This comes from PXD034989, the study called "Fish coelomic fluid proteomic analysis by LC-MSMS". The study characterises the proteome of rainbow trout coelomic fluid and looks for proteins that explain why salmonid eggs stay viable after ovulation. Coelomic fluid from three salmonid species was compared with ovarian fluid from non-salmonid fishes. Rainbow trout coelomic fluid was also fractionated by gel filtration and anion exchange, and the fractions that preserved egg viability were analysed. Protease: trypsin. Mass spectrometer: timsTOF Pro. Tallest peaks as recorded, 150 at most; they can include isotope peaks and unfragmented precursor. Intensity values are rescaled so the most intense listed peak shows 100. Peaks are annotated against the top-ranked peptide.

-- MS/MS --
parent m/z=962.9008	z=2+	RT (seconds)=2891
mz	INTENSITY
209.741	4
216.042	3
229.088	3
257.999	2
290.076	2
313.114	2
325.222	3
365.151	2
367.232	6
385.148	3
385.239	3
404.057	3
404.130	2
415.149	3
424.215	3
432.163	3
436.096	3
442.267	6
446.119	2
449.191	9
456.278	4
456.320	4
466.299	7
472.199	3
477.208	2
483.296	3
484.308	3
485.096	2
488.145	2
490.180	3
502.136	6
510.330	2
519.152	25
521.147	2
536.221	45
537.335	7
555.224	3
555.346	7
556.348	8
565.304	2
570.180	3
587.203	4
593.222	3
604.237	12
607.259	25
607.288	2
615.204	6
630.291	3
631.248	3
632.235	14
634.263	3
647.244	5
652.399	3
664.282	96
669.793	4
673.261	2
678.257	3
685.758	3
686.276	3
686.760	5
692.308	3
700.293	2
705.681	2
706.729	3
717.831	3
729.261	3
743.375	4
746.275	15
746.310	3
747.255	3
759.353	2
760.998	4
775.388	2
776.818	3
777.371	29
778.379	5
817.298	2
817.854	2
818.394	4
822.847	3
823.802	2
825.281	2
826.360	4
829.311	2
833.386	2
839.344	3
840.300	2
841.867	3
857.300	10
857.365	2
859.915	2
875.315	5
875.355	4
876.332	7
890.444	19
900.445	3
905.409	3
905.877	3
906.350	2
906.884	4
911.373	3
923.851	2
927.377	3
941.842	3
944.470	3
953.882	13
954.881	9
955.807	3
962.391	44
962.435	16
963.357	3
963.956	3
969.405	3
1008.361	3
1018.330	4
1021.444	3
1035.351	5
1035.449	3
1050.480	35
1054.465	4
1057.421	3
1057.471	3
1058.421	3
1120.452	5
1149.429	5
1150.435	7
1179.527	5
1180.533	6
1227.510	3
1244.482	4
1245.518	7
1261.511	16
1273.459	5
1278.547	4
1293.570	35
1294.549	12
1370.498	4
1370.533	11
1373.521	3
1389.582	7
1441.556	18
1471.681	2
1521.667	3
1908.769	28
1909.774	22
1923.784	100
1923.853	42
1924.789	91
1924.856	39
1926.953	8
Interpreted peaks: [(449.191, "y3"), (536.221, "y4"), (607.259, "y5"), (664.282, "y6"), (777.371, "y7"), (890.444, "y8"), (1050.480, "y9"), (1179.527, "y10"), (1293.570, "y11"), (1521.667, "y13"), (905.877, "y15 2+"), (404.130, "b3"), (519.152, "b4"), (632.235, "b5"), (746.275, "b6"), (875.315, "b7"), (1035.351, "b8"), (1261.511, "b10"), (1389.582, "b12"), (432.163, "y3-NH3"), (647.244, "y6-NH3"), (759.353, "y7-H2O"), (615.204, "b5-NH3"), (729.261, "b6-NH3"), (857.300, "b7-H2O"), (1018.330, "b8-NH3"), (1244.482, "b10-NH3"), (604.237, "a5"), (953.882, "precursor-H2O 2+"), (1924.789, "precursor"), (778.379, "y7 M+1"), (1180.533, "y10 M+1")]
Call: NC[+57.0215]EDINEC[+57.0215]LLGASNC[+57.0215]R
Reliability: secure, 99%
Other candidates: nothing close
PTMs: carbamidomethylation on C2, carbamidomethylation on C8 and carbamidomethylation on C15
Chemical formula: C73H121N25O30S3
Calculated mass: 1923.7873 Da
Precursor error: -0.1 ppm
Intensity explained: 44%
Bonds covered: 12 of 15
Neutral mass: 1923.787 Da
Order taken from the database: C2-E3, N14-R16